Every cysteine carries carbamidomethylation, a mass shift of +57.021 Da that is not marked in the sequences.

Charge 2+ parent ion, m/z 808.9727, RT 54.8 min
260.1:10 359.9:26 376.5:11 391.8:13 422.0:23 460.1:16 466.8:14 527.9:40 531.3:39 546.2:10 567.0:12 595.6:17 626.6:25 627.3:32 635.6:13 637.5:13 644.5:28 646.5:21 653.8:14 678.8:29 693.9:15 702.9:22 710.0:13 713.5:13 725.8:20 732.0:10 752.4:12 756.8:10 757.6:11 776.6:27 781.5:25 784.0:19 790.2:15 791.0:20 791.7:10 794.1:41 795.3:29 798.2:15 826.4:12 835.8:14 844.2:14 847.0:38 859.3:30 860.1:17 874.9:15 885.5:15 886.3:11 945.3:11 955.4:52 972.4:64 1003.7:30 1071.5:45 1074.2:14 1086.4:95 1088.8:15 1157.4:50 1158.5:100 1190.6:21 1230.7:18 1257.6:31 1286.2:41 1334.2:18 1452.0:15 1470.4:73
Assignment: IVM[+15.9949]VSVSQLIAEAIK
Confidence: high, 99%
Formula: C72H129N17O22S
Share of listed intensity explained: 42%
Bonds covered: 12 of 14
Protein's organism: Trichococcus patagoniensis
Measured neutral mass: 1615.931 Da
Residues whose order the peaks leave open: E12-A13, I14-K15
Annotation:
mz,ion
1158.5,y(11)
1086.4,b(10)
972.4,y(9)
955.4,b(9)-H2O or y(9)-NH3
1157.4,b(11)
1071.5,y(10)
531.3,y(5)
627.3,b(6)-H2O
1257.6,y(12)
644.5,y(6)
359.9,b(3)
702.9,y(13)++
460.1,y(4)
885.5,y(8)
752.4,y(14)++
757.6,y(7)
886.3,y(8) iso1
260.1,y(2)
546.2,b(5)

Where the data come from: The sample was sourced from Trichococcus patagoniensis. Digestion was done with trypsin. For these measurements the instrument was LTQ Orbitrap and fragmentation was done by CID. Fragment masses are of low resolution, good to about 0.5 m/z.